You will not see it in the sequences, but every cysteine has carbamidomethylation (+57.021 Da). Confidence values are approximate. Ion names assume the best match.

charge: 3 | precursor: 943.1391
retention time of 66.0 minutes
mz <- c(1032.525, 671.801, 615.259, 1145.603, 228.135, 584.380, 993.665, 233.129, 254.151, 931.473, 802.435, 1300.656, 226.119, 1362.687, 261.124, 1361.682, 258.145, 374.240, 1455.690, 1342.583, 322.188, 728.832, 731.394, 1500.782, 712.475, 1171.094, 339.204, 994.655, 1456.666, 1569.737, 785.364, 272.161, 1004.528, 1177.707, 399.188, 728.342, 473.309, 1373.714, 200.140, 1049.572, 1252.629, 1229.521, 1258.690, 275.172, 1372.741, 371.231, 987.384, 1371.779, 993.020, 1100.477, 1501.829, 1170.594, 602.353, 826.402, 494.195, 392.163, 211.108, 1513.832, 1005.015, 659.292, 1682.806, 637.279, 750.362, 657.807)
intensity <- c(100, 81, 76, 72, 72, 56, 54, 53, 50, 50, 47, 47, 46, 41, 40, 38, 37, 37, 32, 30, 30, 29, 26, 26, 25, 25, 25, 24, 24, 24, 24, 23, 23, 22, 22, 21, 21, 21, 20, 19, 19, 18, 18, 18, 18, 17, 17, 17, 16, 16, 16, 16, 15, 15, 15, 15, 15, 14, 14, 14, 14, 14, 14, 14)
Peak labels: a2+ 200.140 | b2-NH3+ 211.108 | b2+ 228.135 | y2-NH3+ 258.145 | y2+ 275.172 | y3+ 374.240 | internal PYM 392.163 | y4+ 473.309 | y5+ 602.353 | internal PCHIE 637.279 | y6+ 731.394 | internal PCHIEL 750.362 | b13++ 785.364 | y7+ 802.435 | y8+ 931.473 | y17++ 1004.528 | y9+ 1032.525 | y10+ 1145.603 | y20++ 1170.594 | y20++ isotope 1171.094 | y11+ 1258.690 | y22++ 1300.656 | y12+ 1371.779 | b13+ 1569.737 | b14+ 1682.806
Proposed peptide: INPYMSNPCHIELILTEAEEVVQK [0.99]
PTMs: only the fixed ones
Chemical formula: C124H199N31O40S2
Monoisotopic mass: 2826.3932 Da
Precursor error: +0.8 ppm
Matched intensity: 41%
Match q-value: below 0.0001
From protein: Large ribosomal subunit protein uL22 (FUG_LOCUS512012, A0A4U9EVP8)
Precursor neutral mass: 2826.395 Da
Another precursor seems to contribute: GTIVM(+15.99)NLLSDAAQSETWPAIKPQLVK [z=3] - b3+ 272.161 | b4+ 371.231 | y5+ 584.380 | y6+ 712.475

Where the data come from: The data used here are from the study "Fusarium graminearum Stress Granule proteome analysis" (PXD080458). The sample under study is from Fusarium graminearum. Digestion enzyme: trypsin. Instrument | Q Exactive.